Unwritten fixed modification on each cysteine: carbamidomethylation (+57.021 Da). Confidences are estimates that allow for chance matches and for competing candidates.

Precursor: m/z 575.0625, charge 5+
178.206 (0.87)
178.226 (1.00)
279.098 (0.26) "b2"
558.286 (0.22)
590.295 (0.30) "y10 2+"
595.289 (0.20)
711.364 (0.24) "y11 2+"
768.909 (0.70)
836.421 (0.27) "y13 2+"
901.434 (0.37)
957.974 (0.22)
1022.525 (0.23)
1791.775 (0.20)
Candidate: YDYNSGEELESYK(gg)GHFGPIHCVR
Chance of being right: 0.60
Alternatives: anything else (prob. 0.40)
Neutral mass: 2870.276 Da

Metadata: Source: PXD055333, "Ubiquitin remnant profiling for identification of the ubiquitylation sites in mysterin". The analysed material came from Homo sapiens. Sample conditions: strain: HEK293T; material: cells; genotype: mysterin RING finger and ATPase mutant (H4014N/K2426A/K2775A) overexpression; extract: K-ε-GG ubiquitin remnant peptide enrichment. Proteins were subjected to digestion with trypsin. Acquisition details: instrument Orbitrap Fusion Lumos, fragmentation HCD.